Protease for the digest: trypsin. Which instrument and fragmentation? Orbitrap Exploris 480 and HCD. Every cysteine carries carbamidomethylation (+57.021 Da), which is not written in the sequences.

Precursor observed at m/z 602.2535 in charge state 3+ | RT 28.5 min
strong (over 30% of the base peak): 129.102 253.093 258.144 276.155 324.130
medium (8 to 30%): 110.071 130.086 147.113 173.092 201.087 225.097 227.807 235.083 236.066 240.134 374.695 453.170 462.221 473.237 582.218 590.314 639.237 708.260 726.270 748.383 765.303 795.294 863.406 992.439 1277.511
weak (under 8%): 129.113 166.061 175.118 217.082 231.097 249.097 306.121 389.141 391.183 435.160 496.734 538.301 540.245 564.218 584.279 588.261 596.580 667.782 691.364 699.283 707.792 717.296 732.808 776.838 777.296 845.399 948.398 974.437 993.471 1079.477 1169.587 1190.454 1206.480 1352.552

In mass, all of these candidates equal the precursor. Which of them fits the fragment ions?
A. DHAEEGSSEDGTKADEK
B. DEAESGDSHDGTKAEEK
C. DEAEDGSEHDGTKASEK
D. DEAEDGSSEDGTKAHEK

Candidate A. b and y ions with a match: 21 for A, 3 for B, 3 for C and 3 for D.

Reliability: very high, 99%
Identified fragments:
m/z 147.113: y1
m/z 276.155: y2
m/z 391.183: y3
m/z 462.221: y4
m/z 590.314: y5
m/z 691.364: y6
m/z 748.383: y7
m/z 374.695: y7 2+
m/z 863.406: y8
m/z 496.734: y9 2+
m/z 1079.477: y10
m/z 540.245: y10 2+
m/z 776.838: y15 2+
m/z 253.093: b2
m/z 324.130: b3
m/z 453.170: b4
m/z 582.218: b5
m/z 639.237: b6
m/z 726.270: b7
m/z 707.792: b14 2+
m/z 765.303: b15 2+
m/z 129.102: y1-H2O
m/z 130.086: y1-NH3
m/z 258.144: y2-H2O
m/z 845.399: y8-H2O
m/z 974.437: y9-H2O
m/z 667.782: y13-H2O 2+
m/z 732.808: y14-NH3 2+
m/z 235.083: b2-H2O
m/z 306.121: b3-H2O
m/z 435.160: b4-H2O
m/z 708.260: b7-H2O
m/z 795.294: b8-H2O
m/z 699.283: b14-NH3 2+
m/z 225.097: a2
m/z 596.580: parent-NH3 3+
m/z 173.092: int AE-CO
m/z 201.087: int AE
m/z 217.082: int SE
m/z 110.071: imm H